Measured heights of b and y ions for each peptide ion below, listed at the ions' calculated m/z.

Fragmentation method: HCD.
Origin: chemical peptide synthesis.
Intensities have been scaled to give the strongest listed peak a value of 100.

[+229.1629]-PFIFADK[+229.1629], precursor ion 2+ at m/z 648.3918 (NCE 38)
- 327.223 : 3.0 <b1>
- 376.276 : 100.0 <y1>
- 474.291 : 52.0 <b2>
- 491.303 : 19.0 <y2>
- 562.340 : 29.0 <y3>
- 587.375 : 40.0 <b3>
- 709.408 : 45.0 <y4>
- 734.444 : 19.0 <b4>
- 805.481 : 9.0 <b5>
- 822.492 : 16.0 <y5>
- 920.508 : 23.0 <b6>
- 969.561 : 7.0 <y6>

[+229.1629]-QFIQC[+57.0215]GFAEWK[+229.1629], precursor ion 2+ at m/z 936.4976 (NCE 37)
- 358.229 : 100.0 <b1>
- 376.276 : 56.0 <y1>
- 505.297 : 85.0 <b2>
- 562.355 : 54.0 <y2>
- 618.381 : 45.0 <b3>
- 691.398 : 20.0 <y3>
- 746.440 : 30.0 <b4>
- 762.435 : 25.0 <y4>
- 906.471 : 10.0 <b5>
- 909.503 : 7.0 <y5>
- 963.492 : 18.0 <b6>
- 966.525 : 24.0 <y6>
- 1110.560 : 19.0 <b7>
- 1126.555 : 19.0 <y7>
- 1181.598 : 17.0 <b8>
- 1254.614 : 12.0 <y8>
- 1310.640 : 14.0 <b9>
- 1367.698 : 7.0 <y9>
- 1514.766 : 10.0 <y10>

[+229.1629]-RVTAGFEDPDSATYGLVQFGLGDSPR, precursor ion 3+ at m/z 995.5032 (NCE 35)
- 175.119 : 4.0 <y1>
- 272.172 : 5.0 <y2>
- 357.727 : 1.0 <b5^2+>
- 359.204 : 24.0 <y3>
- 386.271 : 2.0 <b1>
- 431.261 : 2.0 <b6^2+>
- 474.231 : 1.0 <y4>
- 495.782 : 7.0 <b7^2+>
- 531.252 : 9.0 <y5>
- 553.296 : 100.0 <b8^2+>
- 586.387 : 1.0 <b3>
- 601.822 : 3.0 <b9^2+>
- 623.333 : 1.0 <y12^2+>
- 644.336 : 3.0 <y6>
- 659.335 : 31.0 <b10^2+>
- 701.358 : 18.0 <y7>
- 702.852 : 12.0 <b11^2+>
- 714.446 : 1.0 <b5>
- 738.370 : 15.0 <b12^2+>
- 788.894 : 15.0 <b13^2+>
- 848.426 : 24.0 <y8>
- 870.426 : 5.0 <b14^2+>
- 898.936 : 30.0 <b15^2+>
- 955.478 : 10.0 <b16^2+>
- 976.485 : 28.0 <y9>
- 990.557 : 6.0 <b7>
- 1005.013 : 4.0 <b17^2+>
- 1069.042 : 2.0 <b18^2+>
- 1075.553 : 24.0 <y10>
- 1105.584 : 41.0 <b8>
- 1188.637 : 7.0 <y11>
- 1245.659 : 31.0 <y12>
- 1317.664 : 6.0 <b10>
- 1404.696 : 2.0 <b11>
- 1405.695 : 1.0 <b25^2+>
- 1408.722 : 12.0 <y13>
- 1475.733 : 2.0 <b12>
- 1509.770 : 7.0 <y14>
- 1576.781 : 1.0 <b13>
- 1580.807 : 2.0 <y15>
- 1667.839 : 3.0 <y16>
- 1796.865 : 1.0 <b15>
- 1879.918 : 2.0 <y18>

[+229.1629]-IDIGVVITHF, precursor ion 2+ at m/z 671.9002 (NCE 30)
- 166.086 : 16.7 <y1>
- 303.145 : 100.0 <y2>
- 343.254 : 11.1 <b1>
- 404.193 : 55.6 <y3>
- 458.281 : 22.2 <b2>
- 517.277 : 11.1 <y4>
- 571.365 : 16.7 <b3>
- 589.361 : 22.2 <b9^2+>
- 628.387 : 16.7 <b4>
- 727.455 : 61.1 <b5>
- 826.524 : 77.8 <b6>
- 939.608 : 61.1 <b7>
- 1040.655 : 55.6 <b8>

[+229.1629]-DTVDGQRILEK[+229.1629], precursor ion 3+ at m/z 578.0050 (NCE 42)
- 253.163 : 1.0 <y2^2+>
- 309.705 : 1.0 <y3^2+>
- 345.197 : 31.0 <b1>
- 376.276 : 38.0 <y1>
- 444.297 : 3.0 <y5^2+>
- 446.245 : 27.0 <b2>
- 501.264 : 17.0 <b7^2+>
- 505.318 : 37.0 <y2>
- 508.327 : 1.0 <y6^2+>
- 536.837 : 100.0 <y7^2+>
- 545.313 : 26.0 <b3>
- 557.806 : 2.0 <b8^2+>
- 594.351 : 3.0 <y8^2+>
- 614.348 : 4.0 <b9^2+>
- 618.402 : 43.0 <y3>
- 643.885 : 3.0 <y9^2+>
- 660.340 : 76.0 <b4>
- 678.870 : 5.0 <b10^2+>
- 694.409 : 20.0 <y10^2+>
- 717.362 : 12.0 <b5>
- 731.486 : 22.0 <y4>
- 845.420 : 8.0 <b6>

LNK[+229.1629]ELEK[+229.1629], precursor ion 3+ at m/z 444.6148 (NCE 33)
- 228.134 : 17.0 <b2>
- 293.200 : 30.0 <b3^2+>
- 357.721 : 10.0 <b4^2+>
- 376.276 : 61.0 <y1>
- 505.318 : 100.0 <y2>
- 552.855 : 52.0 <y5^2+>
- 585.392 : 9.0 <b3>
- 609.877 : 42.0 <y6^2+>
- 618.402 : 35.0 <y3>
- 714.435 : 15.0 <b4>
- 747.445 : 10.0 <y4>

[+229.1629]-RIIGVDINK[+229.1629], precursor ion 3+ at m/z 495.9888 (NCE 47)
- 193.639 : 42.0 <b1^2+>
- 250.181 : 6.0 <b2^2+>
- 306.723 : 5.0 <b3^2+>
- 335.234 : 24.0 <b4^2+>
- 376.276 : 48.0 <y1>
- 384.768 : 8.0 <b5^2+>
- 386.271 : 31.0 <b1>
- 442.282 : 100.0 <b6^2+>
- 498.824 : 2.0 <b7^2+>
- 499.355 : 5.0 <b2>
- 555.845 : 3.0 <b8^2+>
- 603.403 : 19.0 <y3>
- 612.439 : 5.0 <b3>
- 669.461 : 15.0 <b4>
- 718.430 : 12.0 <y4>
- 768.529 : 6.0 <b5>
- 817.498 : 1.0 <y5>
- 874.520 : 3.0 <y6>
- 883.556 : 31.0 <b6>
- 987.604 : 1.0 <y7>
- 996.640 : 1.0 <b7>
- 1110.683 : 1.0 <b8>

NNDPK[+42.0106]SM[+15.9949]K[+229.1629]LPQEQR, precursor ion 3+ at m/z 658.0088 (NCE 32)
- 175.119 : 3.0 <y1>
- 229.093 : 14.0 <b2>
- 303.178 : 6.0 <y2>
- 329.169 : 3.0 <y5^2+>
- 344.120 : 8.0 <b3>
- 432.220 : 2.0 <y3>
- 564.340 : 4.0 <y7^2+>
- 601.805 : 1.0 <b8^2+>
- 637.858 : 3.0 <y8^2+>
- 657.331 : 30.0 <y5>
- 658.348 : 100.0 <b9^2+>
- 681.374 : 10.0 <y9^2+>
- 766.427 : 2.0 <y10^2+>
- 770.416 : 2.0 <y6>
- 814.953 : 19.0 <y11^2+>
- 872.467 : 5.0 <y12^2+>

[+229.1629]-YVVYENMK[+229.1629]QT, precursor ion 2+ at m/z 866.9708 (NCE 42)
- 393.234 : 100.0 <b1>
- 492.302 : 75.0 <b2>
- 591.370 : 55.0 <b3>
- 605.382 : 15.0 <y3>
- 736.422 : 12.0 <y4>
- 754.434 : 24.0 <b4>
- 850.465 : 7.0 <y5>
- 883.476 : 24.0 <b5>
- 979.508 : 8.0 <y6>
- 997.519 : 21.0 <b6>
- 1142.571 : 9.0 <y7>
- 1241.640 : 7.0 <y8>

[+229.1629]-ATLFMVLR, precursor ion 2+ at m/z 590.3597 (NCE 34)
- 175.119 : 100.0 <y1>
- 288.203 : 6.0 <y2>
- 301.207 : 27.0 <b1>
- 387.271 : 5.0 <y3>
- 402.255 : 18.0 <b2>
- 515.339 : 23.0 <b3>
- 518.312 : 5.0 <y4>
- 662.407 : 69.0 <b4>
- 665.380 : 15.0 <y5>
- 778.464 : 12.0 <y6>
- 793.448 : 95.0 <b5>
- 879.512 : 32.0 <y7>
- 892.516 : 73.0 <b6>
- 1005.600 : 24.0 <b7>

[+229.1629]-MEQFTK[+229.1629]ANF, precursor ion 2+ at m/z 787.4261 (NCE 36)
- 361.211 : 77.0 <b1>
- 490.253 : 100.0 <b2>
- 612.347 : 62.0 <b6^2+>
- 618.312 : 95.0 <b3>
- 647.865 : 35.0 <b7^2+>
- 704.887 : 65.0 <b8^2+>
- 708.424 : 56.0 <y4>
- 765.380 : 78.0 <b4>
- 809.472 : 53.0 <y5>
- 866.428 : 45.0 <b5>
- 956.540 : 43.0 <y6>
- 1084.599 : 35.0 <y7>
- 1213.641 : 38.0 <y8>

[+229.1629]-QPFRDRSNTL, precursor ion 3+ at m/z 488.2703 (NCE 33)
- 120.081 : 1.8 <imm. F>
- 132.102 : 45.6 <y1>
- 233.150 : 31.6 <y2>
- 358.229 : 100.0 <b1>
- 379.729 : 29.8 <b4^2+>
- 431.230 : 8.8 <y7^2+>
- 437.243 : 84.2 <b5^2+>
- 515.293 : 8.8 <b6^2+>
- 553.291 : 35.1 <y9^2+>
- 558.809 : 10.5 <b7^2+>
- 590.326 : 31.6 <y5>
- 602.350 : 7.0 <b3>
- 705.353 : 19.3 <y6>

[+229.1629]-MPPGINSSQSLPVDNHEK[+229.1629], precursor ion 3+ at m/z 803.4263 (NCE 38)
- 321.692 : 23.0 <y3^2+>
- 361.211 : 100.0 <b1>
- 376.276 : 89.0 <y1>
- 378.714 : 14.0 <y4^2+>
- 436.227 : 20.0 <y5^2+>
- 458.263 : 24.0 <b2>
- 485.761 : 10.0 <y6^2+>
- 505.318 : 84.0 <y2>
- 534.288 : 59.0 <y7^2+>
- 590.830 : 5.0 <y8^2+>
- 612.338 : 84.0 <b4>
- 642.377 : 40.0 <y3>
- 725.422 : 75.0 <b5>
- 756.420 : 40.0 <y4>
- 839.465 : 32.0 <b6>
- 842.429 : 4.0 <y13^2+>
- 871.447 : 31.0 <y5>
- 926.497 : 15.0 <b7>
- 927.481 : 12.0 <y15^2+>
- 970.516 : 12.0 <y6>
- 1013.529 : 17.0 <b8>
- 1024.534 : 4.0 <y17^2+>
- 1067.568 : 79.0 <y7>
- 1141.587 : 5.0 <b9>
- 1180.652 : 3.0 <y8>
- 1228.619 : 11.0 <b10>
- 1267.684 : 5.0 <y9>
- 1341.703 : 3.0 <b11>